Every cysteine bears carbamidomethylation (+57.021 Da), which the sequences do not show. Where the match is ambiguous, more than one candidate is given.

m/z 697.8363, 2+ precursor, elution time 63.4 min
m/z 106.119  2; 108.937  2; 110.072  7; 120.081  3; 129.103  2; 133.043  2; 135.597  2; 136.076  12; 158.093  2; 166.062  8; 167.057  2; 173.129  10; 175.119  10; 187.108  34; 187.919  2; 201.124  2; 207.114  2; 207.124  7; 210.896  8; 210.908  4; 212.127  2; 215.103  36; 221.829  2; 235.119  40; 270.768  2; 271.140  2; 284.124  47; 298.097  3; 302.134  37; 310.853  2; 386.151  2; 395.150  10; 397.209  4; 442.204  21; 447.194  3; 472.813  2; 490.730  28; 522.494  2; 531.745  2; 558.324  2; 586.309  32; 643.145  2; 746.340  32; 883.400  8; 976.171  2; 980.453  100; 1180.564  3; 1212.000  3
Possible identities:
- DVSIPHCPAGWR, probability 99%
PTMs: only the fixed ones
Chemical formula: C61H91N19O17S
Calculated mass: 1393.6561 Da
Error: +1.4 ppm
Intensity explained: 86%
Bond coverage: 7 of 11
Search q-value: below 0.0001
Protein's organism: Homo sapiens
Neutral mass: 1393.658 Da
Termini: one end was not made by the enzyme
Stretches of unproven order: D1-V2, P8-W11
Peaks accounted for:
ion	m/z
y1	175.119
y5	586.309
y6	746.340
y7	883.400
y7^2+	442.204
y8	980.453
y8^2+	490.730
y10	1180.564
b2	215.103
b3	302.134
y1-17	158.093
b3-18	284.124
b4-18	397.209
a2	187.108
internal SI-28	173.129
internal SI	201.124
internal PH-28	207.124
internal PH	235.119
internal HC	298.097
internal CPAG	386.151
internal PHC	395.150
H immonium	110.072
C(cam) immonium	133.043

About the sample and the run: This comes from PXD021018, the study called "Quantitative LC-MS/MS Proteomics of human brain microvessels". This one is from Homo sapiens. The sample: material: brain microvessels; extract: tryptic peptides (FASP). Digestion of the proteins employed trypsin. The mass spectrometer used was Q Exactive HF, with HCD as the fragmentation method.